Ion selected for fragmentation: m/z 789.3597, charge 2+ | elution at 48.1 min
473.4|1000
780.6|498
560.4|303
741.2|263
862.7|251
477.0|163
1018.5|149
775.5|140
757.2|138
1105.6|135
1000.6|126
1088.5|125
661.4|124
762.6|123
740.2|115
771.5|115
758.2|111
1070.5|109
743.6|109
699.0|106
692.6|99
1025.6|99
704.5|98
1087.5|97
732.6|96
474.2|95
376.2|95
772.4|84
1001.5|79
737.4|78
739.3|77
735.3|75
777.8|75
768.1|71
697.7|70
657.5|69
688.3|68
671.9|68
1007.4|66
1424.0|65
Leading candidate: YDNC(cam)YSNTSPK(tmt)
Assignment confidence: 0.99
Alternatives: none in contention
Modified residues: carbamidomethylation on C4 and a TMT 6/10/11-plex tag on K11
Chemical formula: C64[13C]4H101N16[15N]O24S
Calculated monoisotopic mass: 1576.7031 Da
Share of listed intensity explained: 56%
Bond coverage: 6 of 10
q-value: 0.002
Species: Paratrimastix pyriformis
Precursor neutral mass: 1576.705 Da
Assignments: 473.4 -> y2+ | 560.4 -> y3+ | 661.4 -> y4+ | 775.5 -> y5+ | 862.7 -> y6+ | 1025.6 -> y7+ | 1018.5 -> b8+ | 1105.6 -> b9+ | 1007.4 -> y7-H2O+ | 1087.5 -> b9-H2O+ | 1088.5 -> b9-NH3+ | 688.3 -> a5+ | 376.2 -> y1+ or b3-NH3+ | 780.6 -> precursor-H2O++ | 474.2 -> y2+ isotope

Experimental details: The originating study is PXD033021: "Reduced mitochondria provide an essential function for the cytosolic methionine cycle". The biological material was derived from Paratrimastix pyriformis. Digested with trypsin. Fragmentation: CID; instrument: Orbitrap Fusion. Fragment tolerance: 0.5 m/z.